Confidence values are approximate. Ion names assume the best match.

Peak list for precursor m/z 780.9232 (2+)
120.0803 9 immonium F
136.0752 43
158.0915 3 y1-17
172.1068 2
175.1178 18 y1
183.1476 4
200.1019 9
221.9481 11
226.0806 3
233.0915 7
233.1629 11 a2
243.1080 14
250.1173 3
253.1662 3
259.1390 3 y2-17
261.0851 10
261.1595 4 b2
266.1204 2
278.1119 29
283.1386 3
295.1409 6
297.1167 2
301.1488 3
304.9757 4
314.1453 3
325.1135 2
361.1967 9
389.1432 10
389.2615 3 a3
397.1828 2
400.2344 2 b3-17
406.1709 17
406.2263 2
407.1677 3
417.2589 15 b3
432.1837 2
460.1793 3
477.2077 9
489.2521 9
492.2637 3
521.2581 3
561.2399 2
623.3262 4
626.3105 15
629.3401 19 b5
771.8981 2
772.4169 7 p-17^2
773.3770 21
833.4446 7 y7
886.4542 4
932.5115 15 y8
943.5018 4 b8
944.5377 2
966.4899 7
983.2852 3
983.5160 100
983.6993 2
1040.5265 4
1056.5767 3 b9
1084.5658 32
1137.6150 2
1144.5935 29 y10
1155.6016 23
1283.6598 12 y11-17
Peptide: FLRPDVSQLTQTR
ID confidence: 99%
Modified residues: none
Formula: C68H113N21O21
Calculated mass: 1559.8420 Da
Precursor error: -6.5 ppm
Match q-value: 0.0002
Protein: Dead end protein homolog 1 (Dnd1, Q6VY05)
Measured neutral mass: 1559.832 Da
Residues whose order the peaks leave open: F1-L2, P4-D5, S7-Q8, T10-T12

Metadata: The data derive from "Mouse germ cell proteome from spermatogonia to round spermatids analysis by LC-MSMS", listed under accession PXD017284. The sample was prepared from Mus musculus. Recorded for this sample: material: male germ cells; fraction: fraction 5. Protease used: trypsin. Instrument used: Q Exactive HF. Fragmentation used: HCD.